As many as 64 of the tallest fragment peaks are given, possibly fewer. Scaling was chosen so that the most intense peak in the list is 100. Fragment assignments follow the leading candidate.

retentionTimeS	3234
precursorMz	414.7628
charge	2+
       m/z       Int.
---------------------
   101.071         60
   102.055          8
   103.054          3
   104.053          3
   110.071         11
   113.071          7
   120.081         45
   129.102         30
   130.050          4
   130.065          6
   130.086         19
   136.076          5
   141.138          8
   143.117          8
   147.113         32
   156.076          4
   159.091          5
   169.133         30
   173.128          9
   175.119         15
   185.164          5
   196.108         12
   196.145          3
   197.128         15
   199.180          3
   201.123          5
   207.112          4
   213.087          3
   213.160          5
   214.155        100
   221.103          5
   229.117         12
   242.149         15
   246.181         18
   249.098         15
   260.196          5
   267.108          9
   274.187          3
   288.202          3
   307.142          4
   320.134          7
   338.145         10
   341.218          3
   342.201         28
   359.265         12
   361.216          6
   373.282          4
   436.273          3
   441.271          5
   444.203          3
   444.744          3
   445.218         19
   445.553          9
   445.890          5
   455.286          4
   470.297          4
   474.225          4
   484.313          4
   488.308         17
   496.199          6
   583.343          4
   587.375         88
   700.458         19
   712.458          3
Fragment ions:
a(1): 101.071
imm E: 102.055
y(1)-H2O: 129.102
y(1)-NH3: 130.086
y(1): 147.113
int LV-CO: 185.164
int VE-CO: 201.123
int LV: 213.160
a(2): 214.155
int VE: 229.117
b(2): 242.149
y(2): 246.181
b(3): 341.218
int LVE: 342.201
y(3): 359.265
int VELV: 441.271
int LVEL: 455.286
y(4)-H2O: 470.297
y(4): 488.308
b(5): 583.343
y(5): 587.375
y(6): 700.458
Proposed peptide: [+57.0215]-ALVELVK - 0.35 / [+57.0215]-ALEVLVK - 0.30
Neutral mass: 827.511 Da

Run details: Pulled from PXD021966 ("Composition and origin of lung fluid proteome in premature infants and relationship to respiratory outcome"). The analysed material came from Homo sapiens. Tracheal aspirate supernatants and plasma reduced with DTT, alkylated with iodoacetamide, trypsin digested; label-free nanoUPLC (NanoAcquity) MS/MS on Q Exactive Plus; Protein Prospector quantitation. Sample details: material: blood plasma; clinical group: intubated premature infant with lung injury. Proteolysis: trypsin. Fragmentation: HCD.